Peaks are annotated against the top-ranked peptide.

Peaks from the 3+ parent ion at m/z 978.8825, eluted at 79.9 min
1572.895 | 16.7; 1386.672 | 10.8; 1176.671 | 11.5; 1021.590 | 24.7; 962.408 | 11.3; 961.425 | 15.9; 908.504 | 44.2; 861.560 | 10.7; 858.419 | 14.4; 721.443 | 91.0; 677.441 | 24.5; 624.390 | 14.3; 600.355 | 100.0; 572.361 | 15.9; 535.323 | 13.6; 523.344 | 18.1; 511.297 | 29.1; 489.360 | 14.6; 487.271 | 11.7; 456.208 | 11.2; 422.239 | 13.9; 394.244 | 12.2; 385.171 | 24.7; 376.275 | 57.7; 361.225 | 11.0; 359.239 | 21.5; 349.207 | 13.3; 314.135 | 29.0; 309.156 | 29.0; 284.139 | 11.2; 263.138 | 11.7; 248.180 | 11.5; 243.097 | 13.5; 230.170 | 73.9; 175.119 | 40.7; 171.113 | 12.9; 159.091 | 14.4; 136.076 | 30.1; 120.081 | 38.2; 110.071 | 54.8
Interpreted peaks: {"intact tag": 230.170, "y1": 376.275, "b14++": 908.504, "imm Y": 136.076, "y4": 677.441, "y12": 1572.895, "y2": 489.360, "imm W": 159.091, "b2": 263.138, "y9": 1176.671, "y6": 861.560}
Proposed sequence: VYSAVADLWK[TMT6plex]PWLGEEAISTLK[TMT6plex] (probable, 90%)
Elemental formula: C133[13C]8H218N28[15N]2O37
Monoisotopic mass: 2933.6308 Da
Precursor error: -1.8 ppm
Bonds covered: 8 of 21
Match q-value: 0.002
From protein: Cyclic GMP-AMP phosphodiesterase SMPDL3A (Smpdl3a, P70158)
Residues whose order the peaks leave open: V1-Y2, S3-K10, P11-L13, A17-I18, S19-T20

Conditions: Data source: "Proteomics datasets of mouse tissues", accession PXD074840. Sample source (organism): Mus musculus. Experimental condition: strain: C57BL/6N; sex: male and female mixed in TMT set. Protein digestion was performed with trypsin. How were the spectra acquired? On Orbitrap Exploris 240, using HCD.